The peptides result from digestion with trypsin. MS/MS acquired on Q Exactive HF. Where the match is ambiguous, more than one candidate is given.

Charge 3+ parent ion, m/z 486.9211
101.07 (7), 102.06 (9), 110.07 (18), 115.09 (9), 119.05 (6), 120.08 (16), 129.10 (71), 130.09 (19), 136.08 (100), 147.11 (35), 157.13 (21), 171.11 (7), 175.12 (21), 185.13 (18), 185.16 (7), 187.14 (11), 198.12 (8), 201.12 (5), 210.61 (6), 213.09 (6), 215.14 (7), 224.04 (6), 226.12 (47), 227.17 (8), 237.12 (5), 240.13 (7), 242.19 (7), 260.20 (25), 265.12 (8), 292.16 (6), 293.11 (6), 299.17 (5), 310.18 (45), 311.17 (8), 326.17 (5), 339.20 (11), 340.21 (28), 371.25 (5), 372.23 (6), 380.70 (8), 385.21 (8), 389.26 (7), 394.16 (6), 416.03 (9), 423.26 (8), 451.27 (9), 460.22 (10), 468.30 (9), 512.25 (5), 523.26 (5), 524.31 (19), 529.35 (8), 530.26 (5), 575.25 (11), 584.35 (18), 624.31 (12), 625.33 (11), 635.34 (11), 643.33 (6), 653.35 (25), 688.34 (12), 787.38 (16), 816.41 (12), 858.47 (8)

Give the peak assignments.
y1 +K at 147.11; y2 +Y at 310.18; y3 +I at 423.26; y4 +T at 524.31; y5 +E at 653.35; y6 +Y at 816.41; b2 +IK at 242.19; b6 at 643.33; y1-18 at 129.10; y1-17 at 130.09; y2-18 at 292.16; y5-18 at 635.34; b6-18 at 625.33; int(TYE) at 394.16; imm Q at 101.07; imm E at 102.06; imm Y at 136.08

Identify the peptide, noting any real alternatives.
#1 IKQDGTYETIYK, 99%

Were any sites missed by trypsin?
1: after K2.

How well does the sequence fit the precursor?
With a calculated m/z of 486.9207, the error comes to +0.9 ppm.